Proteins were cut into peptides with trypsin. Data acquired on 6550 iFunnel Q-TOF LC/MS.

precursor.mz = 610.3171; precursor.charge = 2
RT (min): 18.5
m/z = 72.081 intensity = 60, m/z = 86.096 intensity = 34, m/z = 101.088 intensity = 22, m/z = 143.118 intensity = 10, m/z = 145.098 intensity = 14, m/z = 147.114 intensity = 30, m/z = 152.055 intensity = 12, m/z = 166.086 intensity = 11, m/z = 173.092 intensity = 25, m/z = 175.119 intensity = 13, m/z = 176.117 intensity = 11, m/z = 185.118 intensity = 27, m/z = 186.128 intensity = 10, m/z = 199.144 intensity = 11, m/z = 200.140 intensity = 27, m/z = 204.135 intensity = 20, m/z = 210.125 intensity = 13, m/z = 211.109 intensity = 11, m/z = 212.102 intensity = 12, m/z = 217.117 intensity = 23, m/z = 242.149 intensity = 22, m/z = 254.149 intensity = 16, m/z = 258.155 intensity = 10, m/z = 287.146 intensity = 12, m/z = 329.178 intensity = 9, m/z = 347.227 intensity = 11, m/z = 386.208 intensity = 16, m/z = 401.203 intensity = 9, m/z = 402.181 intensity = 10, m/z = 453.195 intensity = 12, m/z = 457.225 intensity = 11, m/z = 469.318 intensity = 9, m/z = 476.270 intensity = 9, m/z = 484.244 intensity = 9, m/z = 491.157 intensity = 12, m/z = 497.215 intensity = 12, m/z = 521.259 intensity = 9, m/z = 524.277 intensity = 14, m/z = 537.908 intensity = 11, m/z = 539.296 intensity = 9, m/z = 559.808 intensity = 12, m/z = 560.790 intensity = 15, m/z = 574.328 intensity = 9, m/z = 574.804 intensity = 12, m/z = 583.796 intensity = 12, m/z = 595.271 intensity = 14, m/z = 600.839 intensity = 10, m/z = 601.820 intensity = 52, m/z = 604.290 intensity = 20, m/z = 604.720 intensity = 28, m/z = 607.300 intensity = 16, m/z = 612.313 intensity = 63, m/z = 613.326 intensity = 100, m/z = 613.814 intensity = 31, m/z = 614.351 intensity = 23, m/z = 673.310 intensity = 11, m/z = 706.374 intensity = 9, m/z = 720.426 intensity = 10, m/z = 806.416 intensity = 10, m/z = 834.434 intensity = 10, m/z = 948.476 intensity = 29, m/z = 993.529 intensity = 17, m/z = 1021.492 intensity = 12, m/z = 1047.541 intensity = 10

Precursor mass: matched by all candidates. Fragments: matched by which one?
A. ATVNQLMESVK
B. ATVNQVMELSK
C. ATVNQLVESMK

It is B, ATVNQVMELSK.

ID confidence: high
Fragment matches:
y1 +K	147.11
y3 +LS	347.23
y4 +E	476.27
y6 +VM	706.37
y7 +Q	834.43
y8 +N	948.48
y9 +V	1047.54
y9(2+)	524.28
y10(2+) +T	574.80
b2 +AT	173.09
b6	613.33
y2-NH3	217.12
b3-H2O	254.15
a2	145.10
imm(V)	72.08
imm(L/I)	86.10